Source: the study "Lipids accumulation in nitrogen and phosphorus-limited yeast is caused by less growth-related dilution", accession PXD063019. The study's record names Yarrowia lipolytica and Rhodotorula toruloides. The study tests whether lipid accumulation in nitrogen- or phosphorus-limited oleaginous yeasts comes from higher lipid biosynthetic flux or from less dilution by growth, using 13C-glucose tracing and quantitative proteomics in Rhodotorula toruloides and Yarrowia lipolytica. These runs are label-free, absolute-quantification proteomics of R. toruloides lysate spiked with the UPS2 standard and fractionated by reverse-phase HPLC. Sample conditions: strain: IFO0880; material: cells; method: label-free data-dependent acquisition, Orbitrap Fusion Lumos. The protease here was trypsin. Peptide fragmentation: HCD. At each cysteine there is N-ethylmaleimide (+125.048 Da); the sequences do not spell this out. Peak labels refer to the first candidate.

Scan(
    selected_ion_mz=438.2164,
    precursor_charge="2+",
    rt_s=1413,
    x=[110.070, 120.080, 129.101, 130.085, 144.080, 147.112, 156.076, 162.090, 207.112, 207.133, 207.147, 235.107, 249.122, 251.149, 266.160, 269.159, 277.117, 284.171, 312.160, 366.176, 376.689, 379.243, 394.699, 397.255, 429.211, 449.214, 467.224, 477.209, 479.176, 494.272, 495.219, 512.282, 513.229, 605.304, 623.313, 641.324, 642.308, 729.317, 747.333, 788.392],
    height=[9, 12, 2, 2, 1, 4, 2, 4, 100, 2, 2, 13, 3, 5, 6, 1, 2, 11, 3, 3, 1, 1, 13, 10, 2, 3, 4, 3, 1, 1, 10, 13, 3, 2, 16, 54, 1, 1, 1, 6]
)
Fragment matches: immonium H (110.070) | immonium F (120.080) | y1-H2O+ (129.101) | y1-NH3+ (130.085) | y1+ (147.112) | a2+ (207.112) | b2+ (235.107) | internal-FE-CO (249.122) | internal-LH (251.149) | y2-H2O+ (266.160) | internal-FE (277.117) | y2+ (284.171) | y5-H2O++ (312.160) | internal-DLH (366.176) | y3-H2O+ (379.243) | y6++ (394.699) | y3+ (397.255) | parent-H2O++ (429.211) | b4+ (479.176) | y4-H2O+ (494.272) | internal-EDLH (495.219) | y4+ (512.282) | y5-H2O+ (623.313) | y5+ (641.324) | b6+ (729.317) | y6+ (788.392)
Top hit: SFEDLHK [0.99]
Modified residues: none | Monoisotopic mass: 874.4185 Da | Error: -0.3 ppm | Share of listed intensity explained: 91% | Neutral mass: 874.418 Da